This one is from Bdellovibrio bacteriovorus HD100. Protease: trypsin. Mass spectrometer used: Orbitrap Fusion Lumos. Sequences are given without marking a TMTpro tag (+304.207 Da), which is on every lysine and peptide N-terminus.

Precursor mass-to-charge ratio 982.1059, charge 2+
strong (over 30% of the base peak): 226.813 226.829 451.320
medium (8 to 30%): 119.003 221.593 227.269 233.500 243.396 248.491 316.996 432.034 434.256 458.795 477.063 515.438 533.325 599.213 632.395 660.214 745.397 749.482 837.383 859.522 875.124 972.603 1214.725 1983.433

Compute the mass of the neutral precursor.
1962.197 Da, calculated as (m/z − 1.00728) × 2.

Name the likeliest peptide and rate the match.
EVVINLIENAIK
Reliability: confident, 99%

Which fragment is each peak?
b1 (434.256); y1 (451.320); b2 (533.325); b3 (632.395); y4 (749.482); b5 (859.522); b6 (972.603); b8 (1214.725)

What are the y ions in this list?
y1 and y4.

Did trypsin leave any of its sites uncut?
The peptide contains none.